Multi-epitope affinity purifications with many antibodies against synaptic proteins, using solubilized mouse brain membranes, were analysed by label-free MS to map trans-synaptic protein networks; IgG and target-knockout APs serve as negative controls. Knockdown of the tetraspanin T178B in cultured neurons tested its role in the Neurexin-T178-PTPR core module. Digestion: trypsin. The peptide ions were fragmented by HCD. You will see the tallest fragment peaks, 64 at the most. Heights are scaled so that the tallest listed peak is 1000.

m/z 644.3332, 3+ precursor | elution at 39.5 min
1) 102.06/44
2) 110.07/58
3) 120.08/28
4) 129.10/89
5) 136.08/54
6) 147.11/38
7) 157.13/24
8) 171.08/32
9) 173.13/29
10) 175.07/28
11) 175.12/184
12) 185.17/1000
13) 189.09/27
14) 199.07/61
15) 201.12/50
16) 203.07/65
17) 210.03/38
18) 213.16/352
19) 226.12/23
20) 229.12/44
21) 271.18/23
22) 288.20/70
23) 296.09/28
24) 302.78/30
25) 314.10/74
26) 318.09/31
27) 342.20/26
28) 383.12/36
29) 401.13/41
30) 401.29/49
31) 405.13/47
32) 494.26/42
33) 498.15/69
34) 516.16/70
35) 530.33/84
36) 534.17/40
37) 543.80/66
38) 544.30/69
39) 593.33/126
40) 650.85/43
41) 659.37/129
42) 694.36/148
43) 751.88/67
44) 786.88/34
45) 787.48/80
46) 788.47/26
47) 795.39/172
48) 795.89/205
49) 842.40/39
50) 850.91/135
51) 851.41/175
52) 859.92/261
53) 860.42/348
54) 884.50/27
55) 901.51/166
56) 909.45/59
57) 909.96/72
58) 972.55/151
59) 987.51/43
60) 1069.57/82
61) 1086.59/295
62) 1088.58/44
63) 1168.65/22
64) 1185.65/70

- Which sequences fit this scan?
  LVESDSDVNANKEELLR [99%]

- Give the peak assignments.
  y1 175.12
y2 288.20
y3 401.29
y4 530.33
y5 659.37
y7 901.51
y8 972.55
y9 1086.59
y9(2+) 543.80
y10 1185.65
y10(2+) 593.33
y11(2+) 650.85
y12(2+) 694.36
y13(2+) 751.88
y14(2+) 795.39
y15(2+) 859.92
y16(2+) 909.45
b2 213.16
b3 342.20
y2-NH3 271.18
y7-NH3 884.50
y9-NH3 1069.57
y10-NH3 1168.65
y14-NH3(2+) 786.88
y15-H2O(2+) 850.91
y15-NH3(2+) 851.41
a2 185.17
int SD-CO 175.07
int VE-CO 201.12
int SD 203.07
int VE 229.12
int DSD 318.09
int SDSD 405.13
imm. E 102.06
y9(2+) 13C 544.30
y14(2+) 13C 795.89
y15(2+) 13C 860.42
y16(2+) 13C 909.96

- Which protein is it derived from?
  Neuron navigator 1 (Nav1, Q8CH77, Mus musculus), residues 1696 to 1712 (not unique: other genes encoding it, 2).

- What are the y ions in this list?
  y1, y2, y3, y4, y5, y7, y8, y9, y10, y11, y12, y13, y14, y15 and y16.

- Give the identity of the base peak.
  m/z 185.17 is assigned as a2, that is, the first 2 residues (LV), charge 1+, minus CO.